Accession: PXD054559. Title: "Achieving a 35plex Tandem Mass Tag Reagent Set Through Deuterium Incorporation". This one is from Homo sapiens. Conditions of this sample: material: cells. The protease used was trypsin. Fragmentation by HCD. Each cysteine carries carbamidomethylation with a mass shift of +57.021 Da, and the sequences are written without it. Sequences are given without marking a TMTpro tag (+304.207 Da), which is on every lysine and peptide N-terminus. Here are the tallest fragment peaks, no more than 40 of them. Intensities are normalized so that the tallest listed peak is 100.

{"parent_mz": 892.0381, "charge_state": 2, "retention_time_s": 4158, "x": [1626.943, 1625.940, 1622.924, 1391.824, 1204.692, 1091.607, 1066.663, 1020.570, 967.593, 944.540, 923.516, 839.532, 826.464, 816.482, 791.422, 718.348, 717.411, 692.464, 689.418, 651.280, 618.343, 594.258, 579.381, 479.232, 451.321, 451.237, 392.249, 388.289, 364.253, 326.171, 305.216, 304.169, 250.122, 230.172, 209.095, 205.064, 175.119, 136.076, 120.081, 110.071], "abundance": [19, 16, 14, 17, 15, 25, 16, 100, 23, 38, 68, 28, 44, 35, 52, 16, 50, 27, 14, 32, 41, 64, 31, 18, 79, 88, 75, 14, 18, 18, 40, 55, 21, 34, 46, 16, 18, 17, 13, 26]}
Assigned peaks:
120.081,immonium F
305.216,cleaved tag
326.171,int. PEV
364.253,a1
392.249,b1
451.321,y1
579.381,y2
618.343,b3
689.418,a4
692.464,y3
717.411,b4
816.482,b5
839.532,y4
944.540,b6
967.593,y5
1066.663,y6
1091.607,b7
1204.692,b8
1391.824,y9
Best hit: SPEVVQFLQK
Confidence: 0.99
Could also be: none
Modified residues: only the fixed ones
Molecular formula: C70[13C]14H137N15[15N]4O22
Calculated mass: 1782.0537 Da
Error: +4.5 ppm
Share of listed intensity explained: 44%
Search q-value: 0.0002
From protein: Regulatory factor X-associated protein (RFXAP, O00287)
Position in protein: 241-250
Taxon: Homo sapiens
Observed mass: 1782.062 Da
Order not fixed by the main ion series: P2-E3